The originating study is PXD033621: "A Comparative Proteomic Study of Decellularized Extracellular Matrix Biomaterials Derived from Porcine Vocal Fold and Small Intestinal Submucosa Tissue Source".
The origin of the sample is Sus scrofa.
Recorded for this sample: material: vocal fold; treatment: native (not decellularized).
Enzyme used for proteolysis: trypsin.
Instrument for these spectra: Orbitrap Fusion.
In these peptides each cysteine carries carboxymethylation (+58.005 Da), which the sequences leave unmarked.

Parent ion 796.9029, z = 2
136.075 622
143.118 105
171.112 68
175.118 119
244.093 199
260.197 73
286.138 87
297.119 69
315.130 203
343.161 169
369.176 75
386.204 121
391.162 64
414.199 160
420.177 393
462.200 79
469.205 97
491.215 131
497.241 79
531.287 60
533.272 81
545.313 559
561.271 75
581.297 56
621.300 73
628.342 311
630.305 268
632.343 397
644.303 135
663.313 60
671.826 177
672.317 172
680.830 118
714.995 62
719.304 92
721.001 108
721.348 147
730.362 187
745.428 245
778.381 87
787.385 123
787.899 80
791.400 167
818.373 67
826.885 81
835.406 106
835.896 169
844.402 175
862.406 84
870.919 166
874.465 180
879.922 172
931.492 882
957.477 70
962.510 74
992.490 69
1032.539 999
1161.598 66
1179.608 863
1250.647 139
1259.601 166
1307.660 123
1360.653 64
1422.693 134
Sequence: VAN(deam)GAFTGEISPGMIK - 0.99
Modifications: deamidation on N3
Chemical formula: C70H113N17O23S
Precursor mass error: -0.2 ppm
Share of listed intensity explained: 54%
Backbone bonds with an ion: 11 of 15
Observed mass: 1591.791 Da
Assigned peaks: y10 (1032.539); y9 (931.492); y11 (1179.608); y5 (545.313); y6 (632.343); y7 (745.428); internal AN(deam)GA (315.130); internal AN(deam)G (244.093); y8 (874.465); b4 (343.161); b5 (414.199); y12 (1250.647); b7-H2O (644.303); y14 (1422.693); y13 (1307.660); a5 (386.204); a2 (143.118); b3 (286.138); a6 (533.272); parent-H2O²⁺ (787.899); b6 (561.271); y2 (260.197); b2 (171.112); y11-H2O (1161.598); internal N(deam)GAF (391.162); y11-H2O²⁺ (581.297)